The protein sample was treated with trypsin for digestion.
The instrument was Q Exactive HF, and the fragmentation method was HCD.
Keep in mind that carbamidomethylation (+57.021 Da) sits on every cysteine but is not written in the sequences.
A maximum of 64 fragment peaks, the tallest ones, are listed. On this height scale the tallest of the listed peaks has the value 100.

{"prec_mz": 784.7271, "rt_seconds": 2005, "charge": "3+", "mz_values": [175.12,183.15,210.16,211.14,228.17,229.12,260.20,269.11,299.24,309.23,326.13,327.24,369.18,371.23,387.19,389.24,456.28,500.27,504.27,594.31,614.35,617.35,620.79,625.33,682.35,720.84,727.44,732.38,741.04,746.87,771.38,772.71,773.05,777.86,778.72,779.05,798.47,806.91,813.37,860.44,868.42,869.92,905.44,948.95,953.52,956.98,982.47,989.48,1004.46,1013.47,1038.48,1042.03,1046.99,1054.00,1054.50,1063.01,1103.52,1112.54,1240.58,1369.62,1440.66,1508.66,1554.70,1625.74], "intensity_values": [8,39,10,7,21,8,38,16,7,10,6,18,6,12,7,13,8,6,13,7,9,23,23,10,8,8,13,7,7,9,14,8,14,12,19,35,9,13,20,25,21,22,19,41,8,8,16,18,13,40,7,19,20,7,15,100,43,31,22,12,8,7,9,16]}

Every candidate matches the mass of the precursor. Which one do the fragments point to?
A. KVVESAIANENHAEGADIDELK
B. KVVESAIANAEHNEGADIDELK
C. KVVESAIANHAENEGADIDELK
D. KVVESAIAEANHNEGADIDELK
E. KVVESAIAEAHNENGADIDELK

Best fit: B
Tally of matched b and y ions: 31 for A, 35 for B, 32 for C, 32 for D and 28 for E.

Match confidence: 99%
Matched peaks:
- 1063.01: y20 2+
- 1103.52: y10
- 948.95: y18 2+
- 1013.47: y19 2+
- 260.20: y2
- 779.05: precursor-NH3 3+
- 1112.54: y21 2+
- 860.44: y8
- 620.79: y11 2+
- 617.35: y5
- 869.92: y16 2+
- 1240.58: y11
- 228.17: b2
- 868.42: b17 2+
- 813.37: y15 2+
- 1046.99: b20 2+
- 905.44: y17 2+
- 778.72: precursor-H2O 3+
- 989.48: y9
- 327.24: b3
- 982.47: b19 2+
- 1625.74: y15
- 1054.50: y20-NH3 2+
- 389.24: y3
- 727.44: b7
- 504.27: y4
- 1004.46: y19-H2O 2+
- 1369.62: y12
- 371.23: y3-H2O
- 777.86: y14 2+
- 625.33: b12 2+
- 309.23: b3-H2O
- 210.16: b2-H2O
- 798.47: b8
- 1554.70: y14
- 746.87: b14 2+
- 614.35: b6
- 682.35: b13 2+
- 1440.66: y13
- 229.12: VE internal
- 456.28: b4
- 720.84: y13 2+
- 387.19: VESA internal
- 732.38: y6
- 299.24: a3
- 1054.00: y20-H2O 2+
- 1038.48: b20-NH3 2+
- 211.14: b2-NH3